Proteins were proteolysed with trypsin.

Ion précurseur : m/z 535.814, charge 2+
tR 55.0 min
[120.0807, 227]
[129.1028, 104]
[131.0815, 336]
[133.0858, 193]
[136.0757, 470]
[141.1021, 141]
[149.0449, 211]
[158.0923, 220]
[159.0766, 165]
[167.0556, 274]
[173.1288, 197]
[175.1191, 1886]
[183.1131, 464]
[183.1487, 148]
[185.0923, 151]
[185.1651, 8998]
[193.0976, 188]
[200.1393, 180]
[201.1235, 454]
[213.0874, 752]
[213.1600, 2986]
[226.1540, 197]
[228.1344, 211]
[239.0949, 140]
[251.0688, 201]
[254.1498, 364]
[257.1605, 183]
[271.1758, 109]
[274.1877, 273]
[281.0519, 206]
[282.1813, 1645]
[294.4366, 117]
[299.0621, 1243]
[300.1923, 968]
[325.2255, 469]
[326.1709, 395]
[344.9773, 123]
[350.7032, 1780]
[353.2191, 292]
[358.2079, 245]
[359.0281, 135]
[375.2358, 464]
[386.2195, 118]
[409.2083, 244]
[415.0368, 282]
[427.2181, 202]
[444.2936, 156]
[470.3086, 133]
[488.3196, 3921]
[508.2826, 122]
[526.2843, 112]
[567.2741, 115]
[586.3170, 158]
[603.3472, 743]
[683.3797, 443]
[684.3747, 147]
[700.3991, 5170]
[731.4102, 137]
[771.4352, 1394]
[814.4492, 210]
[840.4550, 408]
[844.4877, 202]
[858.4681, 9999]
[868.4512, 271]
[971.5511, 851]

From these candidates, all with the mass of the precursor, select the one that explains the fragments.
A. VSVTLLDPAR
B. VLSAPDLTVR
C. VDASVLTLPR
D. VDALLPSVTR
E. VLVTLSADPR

Candidate B: VLSAPDLTVR. Matched ions (b and y): 2 for A, 13 for B, 3 for C, 3 for D and 4 for E.

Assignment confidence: confident
Interpreted peaks: [(131.0815, "internal SA-28"), (158.0923, "y1-17"), (159.0766, "internal SA"), (173.1288, "internal LS-28"), (175.1191, "y1"), (183.1131, "internal LS-18"), (185.0923, "internal PD-28"), (185.1651, "a2"), (201.1235, "internal LS"), (213.0874, "internal PD"), (213.1600, "b2"), (257.1605, "y2-17"), (274.1877, "y2"), (282.1813, "b3-18"), (300.1923, "b3"), (326.1709, "internal PDL"), (350.7032, "y6^2"), (353.2191, "b4-18"), (358.2079, "y3-17"), (375.2358, "y3"), (386.2195, "y7^2"), (427.2181, "internal PDLT"), (470.3086, "y4-18"), (488.3196, "y4"), (526.2843, "internal PDLTV"), (586.3170, "y5-17"), (603.3472, "y5"), (683.3797, "y6-17"), (700.3991, "y6"), (771.4352, "y7"), (840.4550, "y8-18"), (858.4681, "y8"), (971.5511, "y9")]